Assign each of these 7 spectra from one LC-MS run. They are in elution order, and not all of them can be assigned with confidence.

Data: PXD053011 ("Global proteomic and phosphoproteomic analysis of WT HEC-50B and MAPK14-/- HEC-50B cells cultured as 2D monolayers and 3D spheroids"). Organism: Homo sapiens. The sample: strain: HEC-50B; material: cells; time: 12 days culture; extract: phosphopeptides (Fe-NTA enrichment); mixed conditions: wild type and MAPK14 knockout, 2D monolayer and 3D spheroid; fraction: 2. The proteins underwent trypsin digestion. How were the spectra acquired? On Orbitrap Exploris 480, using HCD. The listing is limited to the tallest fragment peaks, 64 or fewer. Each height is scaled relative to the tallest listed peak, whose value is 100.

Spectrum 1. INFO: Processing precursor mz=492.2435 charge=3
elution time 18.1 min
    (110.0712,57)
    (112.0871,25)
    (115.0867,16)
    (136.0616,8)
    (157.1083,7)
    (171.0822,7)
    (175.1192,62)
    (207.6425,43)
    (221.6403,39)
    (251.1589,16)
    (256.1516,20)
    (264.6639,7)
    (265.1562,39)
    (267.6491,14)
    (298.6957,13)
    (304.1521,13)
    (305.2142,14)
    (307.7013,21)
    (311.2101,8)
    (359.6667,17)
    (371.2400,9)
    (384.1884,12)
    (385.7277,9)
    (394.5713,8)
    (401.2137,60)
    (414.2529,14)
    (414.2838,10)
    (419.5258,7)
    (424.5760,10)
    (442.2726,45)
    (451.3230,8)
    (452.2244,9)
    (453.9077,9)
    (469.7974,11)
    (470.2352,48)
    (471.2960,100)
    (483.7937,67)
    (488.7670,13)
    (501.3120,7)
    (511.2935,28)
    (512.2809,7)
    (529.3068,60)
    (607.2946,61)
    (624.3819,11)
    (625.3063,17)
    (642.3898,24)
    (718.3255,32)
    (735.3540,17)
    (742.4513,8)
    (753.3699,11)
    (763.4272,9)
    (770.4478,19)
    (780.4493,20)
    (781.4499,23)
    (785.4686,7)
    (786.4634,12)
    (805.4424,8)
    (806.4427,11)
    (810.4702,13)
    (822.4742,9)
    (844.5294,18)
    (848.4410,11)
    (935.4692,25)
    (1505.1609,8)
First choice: (tmtpro)-HSIQHS(ph)PER [99%]
From protein: Bcl-2-associated transcription factor 1 (BCLAF1, Q9NYF8)
Position in protein: 263-271
Neutral mass: 1473.709 Da
Termini: one end was not made by the enzyme
Residues whose order the peaks leave open: H5-S6, P7-E8
Interpreted peaks: 110.0712 -> imm H, 112.0871 -> imm R-NH3, 157.1083 -> y1-H2O, 175.1192 -> y1, 221.6403 -> b1^2, 256.1516 -> b2-H2O^2, 265.1562 -> b2^2, 304.1521 -> y5-H3PO4^2, 305.2142 -> whole tag, 384.1884 -> y3-NH3, 385.7277 -> b4^2, 401.2137 -> y3, 442.2726 -> b1, 470.2352 -> y4-H3PO4, 488.7670 -> b6-H3PO4^2, 501.3120 -> a2, 511.2935 -> b2-H2O, 529.3068 -> b2, 607.2946 -> y5-H3PO4, 624.3819 -> b3-H2O, 642.3898 -> b3, 735.3540 -> y6-H3PO4, 742.4513 -> a4, 770.4478 -> b4, 848.4410 -> y7-H3PO4, 935.4692 -> y8-H3PO4

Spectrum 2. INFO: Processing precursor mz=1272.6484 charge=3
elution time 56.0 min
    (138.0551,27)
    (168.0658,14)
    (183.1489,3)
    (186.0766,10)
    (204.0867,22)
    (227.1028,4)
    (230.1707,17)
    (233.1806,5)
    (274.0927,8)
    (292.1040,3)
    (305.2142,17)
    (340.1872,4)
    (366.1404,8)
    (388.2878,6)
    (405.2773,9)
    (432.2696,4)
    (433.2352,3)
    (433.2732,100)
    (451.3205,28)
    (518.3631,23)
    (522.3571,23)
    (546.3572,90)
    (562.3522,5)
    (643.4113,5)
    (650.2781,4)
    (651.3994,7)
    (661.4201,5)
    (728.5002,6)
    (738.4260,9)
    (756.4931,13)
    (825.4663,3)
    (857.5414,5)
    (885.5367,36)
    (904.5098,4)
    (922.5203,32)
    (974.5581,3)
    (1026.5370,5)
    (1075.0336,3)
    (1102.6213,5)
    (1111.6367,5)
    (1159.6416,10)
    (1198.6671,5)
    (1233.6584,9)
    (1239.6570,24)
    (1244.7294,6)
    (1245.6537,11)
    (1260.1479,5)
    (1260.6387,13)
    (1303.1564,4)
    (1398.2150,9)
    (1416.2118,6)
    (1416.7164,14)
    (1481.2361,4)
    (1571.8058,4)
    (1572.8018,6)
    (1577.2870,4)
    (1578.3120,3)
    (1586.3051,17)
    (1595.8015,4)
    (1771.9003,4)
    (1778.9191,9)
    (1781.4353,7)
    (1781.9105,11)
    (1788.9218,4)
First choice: (tmtpro)-QLPLEPESPSGQVGPRPAPPQEES(ph)PSSEAK(tmtpro) isolated at M+2 [85%]; or something else [15%]
From protein: MAP7 domain-containing protein 1 (MAP7D1, Q3KQU3)
Position in protein: 63-92
Neutral mass: 3814.923 Da (M+2 peak)
Residues whose order the peaks leave open: P6-E7, P9-S24
Interpreted peaks: 227.1028 -> int EP, 305.2142 -> whole tag, 340.1872 -> int PLE, 405.2773 -> a1, 433.2732 -> b1, 451.3205 -> y1, 518.3631 -> a2, 522.3571 -> y2, 546.3572 -> b2, 643.4113 -> b3, 651.3994 -> y3, 728.5002 -> a4, 738.4260 -> y4, 756.4931 -> b4, 825.4663 -> y5, 857.5414 -> a5, 885.5367 -> b5, 904.5098 -> y6-H2O, 922.5203 -> y6, 1111.6367 -> b7, 1198.6671 -> b8, 1303.1564 -> y23-H3PO4^2, 1416.2118 -> y25-H3PO4^2, 1416.7164 -> y25-H3PO4^2 M+1

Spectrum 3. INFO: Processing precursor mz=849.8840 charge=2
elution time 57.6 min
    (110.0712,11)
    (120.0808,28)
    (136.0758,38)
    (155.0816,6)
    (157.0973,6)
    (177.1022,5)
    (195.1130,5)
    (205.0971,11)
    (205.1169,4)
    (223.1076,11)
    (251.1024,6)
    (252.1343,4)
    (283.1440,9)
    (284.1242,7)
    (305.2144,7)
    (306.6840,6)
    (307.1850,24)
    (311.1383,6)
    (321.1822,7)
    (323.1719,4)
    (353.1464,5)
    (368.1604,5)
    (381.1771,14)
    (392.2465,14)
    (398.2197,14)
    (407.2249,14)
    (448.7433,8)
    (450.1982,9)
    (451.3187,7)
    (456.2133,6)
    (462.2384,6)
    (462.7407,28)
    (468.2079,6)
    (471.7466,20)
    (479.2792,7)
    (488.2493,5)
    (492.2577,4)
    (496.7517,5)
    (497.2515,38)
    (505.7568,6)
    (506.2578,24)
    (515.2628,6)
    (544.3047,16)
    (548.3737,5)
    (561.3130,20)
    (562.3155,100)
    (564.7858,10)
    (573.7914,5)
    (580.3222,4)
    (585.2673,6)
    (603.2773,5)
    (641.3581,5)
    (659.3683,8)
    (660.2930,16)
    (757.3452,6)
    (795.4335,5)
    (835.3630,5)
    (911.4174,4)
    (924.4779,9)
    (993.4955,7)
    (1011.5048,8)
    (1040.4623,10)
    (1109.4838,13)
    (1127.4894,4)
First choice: (tmtpro)-SST(ph)PPGESYFGVS [95%]
From protein: Serine/arginine repetitive matrix protein 2 (SRRM2, Q9UQ35)
Position in protein: 1041-1053
Neutral mass: 1697.753 Da
Termini: one end was not made by the enzyme
Residues whose order the peaks leave open: P5-G6, Y9-G11, V12-S13
Interpreted peaks: 120.0808 -> imm F, 136.0758 -> imm Y, 205.1169 -> y2, 252.1343 -> int PPG, 284.1242 -> int PGE, 305.2144 -> whole tag, 368.1604 -> int YFG, 381.1771 -> int PPGE, 392.2465 -> b1, 468.2079 -> int PPGES, 479.2792 -> b2, 562.3155 -> b3-H3PO4, 659.3683 -> b4-H3PO4, 660.2930 -> b3, 757.3452 -> b4, 911.4174 -> b6, 1040.4623 -> b7, 1109.4838 -> b8-H2O, 1127.4894 -> b8

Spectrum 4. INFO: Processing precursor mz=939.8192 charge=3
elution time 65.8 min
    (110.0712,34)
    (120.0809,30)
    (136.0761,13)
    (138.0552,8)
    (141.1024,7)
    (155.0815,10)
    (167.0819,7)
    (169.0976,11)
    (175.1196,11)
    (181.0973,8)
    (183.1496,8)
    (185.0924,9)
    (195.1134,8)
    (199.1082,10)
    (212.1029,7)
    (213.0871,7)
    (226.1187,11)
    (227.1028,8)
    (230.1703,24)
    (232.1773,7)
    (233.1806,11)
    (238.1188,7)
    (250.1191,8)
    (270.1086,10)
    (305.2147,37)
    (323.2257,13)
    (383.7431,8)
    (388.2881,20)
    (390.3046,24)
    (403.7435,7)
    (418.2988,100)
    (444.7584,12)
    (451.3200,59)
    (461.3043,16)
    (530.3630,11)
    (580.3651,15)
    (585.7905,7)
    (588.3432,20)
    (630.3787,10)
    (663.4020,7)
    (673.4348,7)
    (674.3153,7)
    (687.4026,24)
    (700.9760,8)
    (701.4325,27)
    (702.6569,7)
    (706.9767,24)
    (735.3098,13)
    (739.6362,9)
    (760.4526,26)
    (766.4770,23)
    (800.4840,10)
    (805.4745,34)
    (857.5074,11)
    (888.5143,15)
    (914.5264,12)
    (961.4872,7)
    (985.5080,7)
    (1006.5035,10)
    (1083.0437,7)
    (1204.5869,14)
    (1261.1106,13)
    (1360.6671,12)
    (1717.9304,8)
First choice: (tmtpro)-LPPPGPLC(cam)SSFSTPST(ph)PQEK(tmtpro) isolated at M+2 [80%]; or something else [20%]
Neutral mass: 2816.436 Da (M+2 peak)
Interpreted peaks: 120.0809 -> imm F, 305.2147 -> whole tag, 390.3046 -> a1, 418.2988 -> b1, 444.7584 -> y5-H3PO4^2, 451.3200 -> y1, 580.3651 -> y2, 585.7905 -> y7^2, 766.4770 -> b5, 805.4745 -> y4, 888.5143 -> y5-H3PO4

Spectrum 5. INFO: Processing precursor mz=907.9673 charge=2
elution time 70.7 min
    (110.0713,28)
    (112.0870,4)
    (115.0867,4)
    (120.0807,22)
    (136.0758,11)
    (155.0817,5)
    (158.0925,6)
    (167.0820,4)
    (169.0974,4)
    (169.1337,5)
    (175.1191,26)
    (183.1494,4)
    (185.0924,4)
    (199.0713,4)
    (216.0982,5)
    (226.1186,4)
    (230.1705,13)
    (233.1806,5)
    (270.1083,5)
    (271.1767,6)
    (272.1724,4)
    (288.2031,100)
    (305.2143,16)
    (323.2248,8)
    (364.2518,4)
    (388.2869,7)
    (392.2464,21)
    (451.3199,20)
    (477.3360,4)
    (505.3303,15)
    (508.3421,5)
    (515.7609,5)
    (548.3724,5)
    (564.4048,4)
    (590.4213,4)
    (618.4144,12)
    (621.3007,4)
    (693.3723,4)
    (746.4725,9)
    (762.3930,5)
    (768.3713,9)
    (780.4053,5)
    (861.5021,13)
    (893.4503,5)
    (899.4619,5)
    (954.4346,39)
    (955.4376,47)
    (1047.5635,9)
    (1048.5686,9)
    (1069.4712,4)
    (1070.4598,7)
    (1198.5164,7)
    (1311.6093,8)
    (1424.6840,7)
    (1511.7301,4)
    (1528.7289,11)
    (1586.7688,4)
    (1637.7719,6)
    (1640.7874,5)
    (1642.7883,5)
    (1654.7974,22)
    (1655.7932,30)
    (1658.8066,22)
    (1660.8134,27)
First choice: (tmtpro)-SLLQDGEFSMDLR [99%]
From protein: Profilin-1 (PFN1, P07737)
Position in protein: 77-89
Neutral mass: 1813.920 Da
Termini: one end was not made by the enzyme
Residues whose order the peaks leave open: G6-E7, S9-D11
Interpreted peaks: 112.0870 -> imm R-NH3, 120.0807 -> imm F, 158.0925 -> y1-NH3, 175.1191 -> y1, 271.1767 -> y2-NH3, 288.2031 -> y2, 305.2143 -> whole tag, 364.2518 -> a1, 392.2464 -> b1, 477.3360 -> a2, 505.3303 -> b2, 590.4213 -> a3, 618.4144 -> b3, 621.3007 -> y5, 746.4725 -> b4, 768.3713 -> y6, 861.5021 -> b5, 899.4619 -> p-NH3^2, 954.4346 -> y8, 1047.5635 -> b7, 1048.5686 -> b7 M+1, 1069.4712 -> y9

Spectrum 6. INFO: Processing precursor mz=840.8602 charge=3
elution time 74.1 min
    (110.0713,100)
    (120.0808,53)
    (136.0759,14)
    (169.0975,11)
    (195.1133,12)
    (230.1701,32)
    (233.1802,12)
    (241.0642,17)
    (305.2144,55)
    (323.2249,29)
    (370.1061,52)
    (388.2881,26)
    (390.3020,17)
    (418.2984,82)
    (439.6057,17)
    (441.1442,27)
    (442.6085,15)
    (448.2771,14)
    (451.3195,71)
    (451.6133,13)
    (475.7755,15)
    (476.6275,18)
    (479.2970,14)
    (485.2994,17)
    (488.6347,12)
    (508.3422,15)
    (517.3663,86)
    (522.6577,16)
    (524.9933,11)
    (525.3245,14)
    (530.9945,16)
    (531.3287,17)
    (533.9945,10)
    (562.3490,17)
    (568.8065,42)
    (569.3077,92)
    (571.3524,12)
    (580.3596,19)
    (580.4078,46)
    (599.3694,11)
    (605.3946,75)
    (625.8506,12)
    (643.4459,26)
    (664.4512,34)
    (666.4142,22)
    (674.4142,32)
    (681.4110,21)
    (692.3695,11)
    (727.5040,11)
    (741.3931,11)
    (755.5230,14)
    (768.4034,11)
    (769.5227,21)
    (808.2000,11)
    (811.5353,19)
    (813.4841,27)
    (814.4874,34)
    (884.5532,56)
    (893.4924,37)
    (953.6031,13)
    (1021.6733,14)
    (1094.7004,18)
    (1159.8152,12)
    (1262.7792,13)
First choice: (tmtpro)-LVPIK(tmtpro)PAPLPLS(ph)PGK(tmtpro) isolated at M+1 [99%]
From protein: Transcription factor Sp2 (SP2, Q02086)
Position in protein: 67-81
Neutral mass: 2519.559 Da (M+1 peak)
Residues whose order the peaks leave open: P3-I4, P6-A7, P8-L9, P10-S12
Interpreted peaks: 305.2144 -> whole tag, 390.3020 -> a1, 418.2984 -> b1, 451.3195 -> y1, 508.3422 -> y2, 517.3663 -> b2, 580.4078 -> b5^2, 605.3946 -> y3, 643.4459 -> int PIK(tmtpro), 664.4512 -> b7^2, 674.4142 -> y4-H3PO4, 727.5040 -> b4, 769.5227 -> b9^2, 811.5353 -> int PIK(tmtpro)PA, 884.5532 -> y6-H3PO4, 1159.8152 -> b5, 1262.7792 -> y10-H3PO4

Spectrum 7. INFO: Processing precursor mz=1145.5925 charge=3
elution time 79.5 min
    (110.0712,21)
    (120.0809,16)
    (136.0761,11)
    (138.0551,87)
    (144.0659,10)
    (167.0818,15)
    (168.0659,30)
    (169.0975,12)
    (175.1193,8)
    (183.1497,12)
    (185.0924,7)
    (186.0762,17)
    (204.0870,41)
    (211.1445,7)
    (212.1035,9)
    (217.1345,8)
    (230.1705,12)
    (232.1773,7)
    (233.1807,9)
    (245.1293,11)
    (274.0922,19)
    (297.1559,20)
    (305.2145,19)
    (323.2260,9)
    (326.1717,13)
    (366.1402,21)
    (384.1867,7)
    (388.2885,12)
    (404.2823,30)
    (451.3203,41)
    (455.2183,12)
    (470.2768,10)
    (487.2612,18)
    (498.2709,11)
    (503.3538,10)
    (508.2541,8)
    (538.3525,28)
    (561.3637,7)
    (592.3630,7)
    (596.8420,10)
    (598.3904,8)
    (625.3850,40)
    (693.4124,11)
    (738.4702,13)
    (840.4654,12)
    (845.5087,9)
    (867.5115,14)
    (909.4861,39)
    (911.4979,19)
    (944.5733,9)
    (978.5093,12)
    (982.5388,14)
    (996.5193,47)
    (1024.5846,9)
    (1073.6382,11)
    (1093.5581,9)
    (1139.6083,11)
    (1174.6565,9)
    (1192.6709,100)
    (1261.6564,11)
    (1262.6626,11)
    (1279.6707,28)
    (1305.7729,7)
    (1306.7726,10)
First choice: (tmtpro)-VSTTTDSPVSPAQAAS(ph)PFIPLDELSSK(tmtpro) isolated at M+1 [90%]; or (tmtpro)-VSTTTDSPVS(ph)PAQAASPFIPLDELSSK(tmtpro) isolated at M+1 [5%]
Same sequence; the site is what is uncertain.
From protein: PPP2R1A-PPP2R2A-interacting phosphatase regulator 1 (PABIR1, Q96E09)
Position in protein: 261-287
Neutral mass: 3433.756 Da (M+1 peak)
Residues whose order the peaks leave open: S2-T3, T5-D6, P8-S10, P11-I19, P20-L21
Interpreted peaks under the best match: 120.0809 -> imm F, 167.0818 -> int SP-H2O, 169.0975 -> int PA, 183.1497 -> int IP-CO, 185.0924 -> int SP, 211.1445 -> int IP, 217.1345 -> int PF-CO, 245.1293 -> int PF, 297.1559 -> int PAQ, 305.2145 -> whole tag, 326.1717 -> int PLD, 384.1867 -> int SPAQ, 404.2823 -> b1, 451.3203 -> y1, 538.3525 -> y2, 592.3630 -> b3, 596.8420 -> y8^2, 625.3850 -> y3, 693.4124 -> b4, 738.4702 -> y4, 867.5115 -> y5, 909.4861 -> b6, 978.5093 -> b7-H2O, 982.5388 -> y6, 996.5193 -> b7, 1174.6565 -> y8-H2O, 1192.6709 -> y8, 1261.6564 -> b10-H2O, 1262.6626 -> b10-H2O M+1, 1279.6707 -> b10